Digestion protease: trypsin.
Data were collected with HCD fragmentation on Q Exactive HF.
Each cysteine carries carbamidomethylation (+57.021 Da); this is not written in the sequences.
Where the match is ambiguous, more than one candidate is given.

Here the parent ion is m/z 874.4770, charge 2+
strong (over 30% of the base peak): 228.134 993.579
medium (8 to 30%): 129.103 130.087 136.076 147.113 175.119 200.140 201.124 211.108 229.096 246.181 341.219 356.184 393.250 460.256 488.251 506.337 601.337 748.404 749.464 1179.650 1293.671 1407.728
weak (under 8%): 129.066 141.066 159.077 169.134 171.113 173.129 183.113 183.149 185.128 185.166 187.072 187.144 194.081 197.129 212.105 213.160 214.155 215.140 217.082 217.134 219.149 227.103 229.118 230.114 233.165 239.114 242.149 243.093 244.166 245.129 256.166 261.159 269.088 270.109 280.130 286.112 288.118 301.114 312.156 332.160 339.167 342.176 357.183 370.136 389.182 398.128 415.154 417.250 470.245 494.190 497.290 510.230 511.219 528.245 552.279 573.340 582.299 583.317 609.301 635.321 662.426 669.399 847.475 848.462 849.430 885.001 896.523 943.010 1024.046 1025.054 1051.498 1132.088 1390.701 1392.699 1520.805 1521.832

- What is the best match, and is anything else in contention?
  VQINNGEPFSGVIFVK
Confidence: firm, 99%

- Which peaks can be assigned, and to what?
  147.113 = y1, 246.181 = y2, 393.250 = y3, 506.337 = y4, 662.426 = y6, 749.464 = y7, 896.523 = y8, 993.579 = y9, 497.290 = y9²⁺, 1179.650 = y11, 1293.671 = y12, 1407.728 = y13, 1520.805 = y14, 228.134 = b2, 341.219 = b3, 129.103 = y1-H2O, 130.087 = y1-NH3, 1390.701 = y13-NH3, 211.108 = b2-NH3, 552.279 = b5-NH3, 609.301 = b6-NH3, 200.140 = a2, 159.077 = internal-GE-CO, 185.166 = internal-VI-CO, 187.072 = internal-GE, 213.160 = internal-VI, 214.155 = internal-QI-CO, 217.134 = internal-PF-CO, 227.103 = internal-EP, 229.096 = internal-NN, 233.165 = internal-IF-CO, 242.149 = internal-QI, 245.129 = internal-PF, 261.159 = internal-IF, 301.114 = internal-NGE, 332.160 = internal-PFS, 342.176 = internal-INN, 389.182 = internal-PFSG, 417.250 = internal-GVIF, 488.251 = internal-PFSGV, 601.337 = internal-PFSGVI

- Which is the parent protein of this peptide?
  NOmpA Homolog (Drosophila nompA: no mechanoreceptor potential A) (noah-1, Q8T3B7, Caenorhabditis elegans), residues 647 to 662.

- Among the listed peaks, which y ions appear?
  y1, y2, y3, y4, y6, y7, y8, y9, y11, y12, y13 and y14.

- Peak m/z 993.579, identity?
  Peak m/z 993.579 -> y9: the last 9 residues (PFSGVIFVK), charge 1+.

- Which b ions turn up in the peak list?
  b2 and b3.